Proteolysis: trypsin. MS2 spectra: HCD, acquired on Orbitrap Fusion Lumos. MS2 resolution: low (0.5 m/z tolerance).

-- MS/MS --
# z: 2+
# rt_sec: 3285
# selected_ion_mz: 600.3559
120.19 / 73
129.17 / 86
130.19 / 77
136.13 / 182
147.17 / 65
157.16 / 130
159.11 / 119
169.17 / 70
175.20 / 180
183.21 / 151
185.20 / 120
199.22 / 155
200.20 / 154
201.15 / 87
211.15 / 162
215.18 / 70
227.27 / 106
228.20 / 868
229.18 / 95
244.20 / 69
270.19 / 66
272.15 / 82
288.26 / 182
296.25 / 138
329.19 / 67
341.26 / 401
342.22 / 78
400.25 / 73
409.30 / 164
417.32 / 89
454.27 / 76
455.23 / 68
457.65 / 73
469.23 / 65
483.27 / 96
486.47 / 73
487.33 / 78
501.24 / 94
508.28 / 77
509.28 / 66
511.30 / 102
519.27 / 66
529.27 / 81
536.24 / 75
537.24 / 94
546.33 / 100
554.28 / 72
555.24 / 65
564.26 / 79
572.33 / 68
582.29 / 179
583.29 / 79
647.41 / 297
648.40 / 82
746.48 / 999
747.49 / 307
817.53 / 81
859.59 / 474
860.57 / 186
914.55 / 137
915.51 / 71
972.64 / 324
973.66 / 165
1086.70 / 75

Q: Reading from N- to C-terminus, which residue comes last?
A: Arginine, i.e. R.

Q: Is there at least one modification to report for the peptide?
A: No.

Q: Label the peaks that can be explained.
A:
175.20,y1 +R
288.26,y2 +L
417.32,y3 +E
546.33,y4 +E
647.41,y5 +T
746.48,y6 +V
859.59,y7 +I
972.64,y8 +L
1086.70,y9 +N
228.20,b2 +LN
341.26,b3 +L
454.27,b4 +I
157.16,y1-H2O
270.19,y2-H2O
400.25,y3-NH3
529.27,y4-NH3
211.15,b2-NH3
648.40,y5 iso1
747.49,y6 iso1
860.57,y7 iso1
973.66,y8 iso1

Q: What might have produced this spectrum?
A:
- LNLIVTEELR (confidence 99%)

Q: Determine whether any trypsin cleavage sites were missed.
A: Zero missed sites.